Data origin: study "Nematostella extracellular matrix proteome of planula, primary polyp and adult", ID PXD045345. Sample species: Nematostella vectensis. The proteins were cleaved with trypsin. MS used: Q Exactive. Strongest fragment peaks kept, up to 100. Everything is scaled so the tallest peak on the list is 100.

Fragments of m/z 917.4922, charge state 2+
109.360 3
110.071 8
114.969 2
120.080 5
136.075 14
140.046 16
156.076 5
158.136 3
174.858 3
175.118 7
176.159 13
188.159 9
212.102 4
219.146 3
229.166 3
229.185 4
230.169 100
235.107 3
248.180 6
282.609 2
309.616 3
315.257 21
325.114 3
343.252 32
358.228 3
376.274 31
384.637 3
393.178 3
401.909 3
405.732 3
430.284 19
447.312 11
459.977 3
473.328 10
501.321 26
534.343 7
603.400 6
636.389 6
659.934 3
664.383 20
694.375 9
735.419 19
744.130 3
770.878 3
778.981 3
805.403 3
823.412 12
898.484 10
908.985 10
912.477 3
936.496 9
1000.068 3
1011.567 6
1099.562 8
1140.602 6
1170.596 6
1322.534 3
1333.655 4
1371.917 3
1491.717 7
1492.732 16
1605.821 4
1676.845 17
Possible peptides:
1. [+229.1629]-ISAYAYLEC[+57.0215]SAK[+229.1629]	confident
PTMs: a TMT 6/10/11-plex tag on the N-terminus, carbamidomethylation on C9 and a TMT 6/10/11-plex tag on K12 | Mass error: -2.7 ppm | Intensity explained: 69% | Backbone bonds with an ion: 11 of 11 | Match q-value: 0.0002
Fragment matches: y1 at 376.274; y2 at 447.312; y3 at 534.343; y4 at 694.375; y5 at 823.412; y6 at 936.496; y7 at 1099.562; y8 at 1170.596; y9 at 1333.655; y11 at 1491.717; b1 at 343.252; b2 at 430.284; b3 at 501.321; b4 at 664.383; b5 at 735.419; b6 at 898.484; b7 at 1011.567; b8 at 1140.602; y5-H2O at 805.403; a1 at 315.257; a3 at 473.328; a4 at 636.389; precursor-NH3^2 at 908.985; internal-AY at 235.107; internal-SAYA at 393.178; immonium Y at 136.075; cleaved tag at 230.169